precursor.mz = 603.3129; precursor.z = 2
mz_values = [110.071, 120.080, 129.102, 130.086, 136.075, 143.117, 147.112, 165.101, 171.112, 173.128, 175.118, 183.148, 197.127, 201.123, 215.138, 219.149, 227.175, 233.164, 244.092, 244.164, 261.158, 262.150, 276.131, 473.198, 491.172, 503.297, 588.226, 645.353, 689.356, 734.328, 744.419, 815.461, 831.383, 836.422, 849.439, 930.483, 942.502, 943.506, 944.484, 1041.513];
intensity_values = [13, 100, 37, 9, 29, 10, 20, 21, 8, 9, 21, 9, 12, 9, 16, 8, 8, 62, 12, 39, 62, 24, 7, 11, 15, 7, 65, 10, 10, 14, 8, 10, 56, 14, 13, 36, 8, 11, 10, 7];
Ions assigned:
120.080	imm(F)
930.483	y8
175.118	y1
645.353	y5
815.461	y7
744.419	y6
1041.513	y9-17
276.131	b2
Putative peptide: FQDAVEEIVR [high]
Modifications: none
Calculated monoisotopic mass: 1204.6088 Da
Share of listed intensity explained: 23%
Cleavages seen: 5 of 9
Neutral mass: 1204.611 Da

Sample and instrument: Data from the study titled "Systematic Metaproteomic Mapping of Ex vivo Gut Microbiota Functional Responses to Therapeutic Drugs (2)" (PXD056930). Recorded for this sample: organism: human gut metagenome; material: feces (ex vivo cultured gut microbiota). Digestion was done with trypsin. The peptide ions were fragmented by HCD; the mass spectrometer was Orbitrap Exploris 480.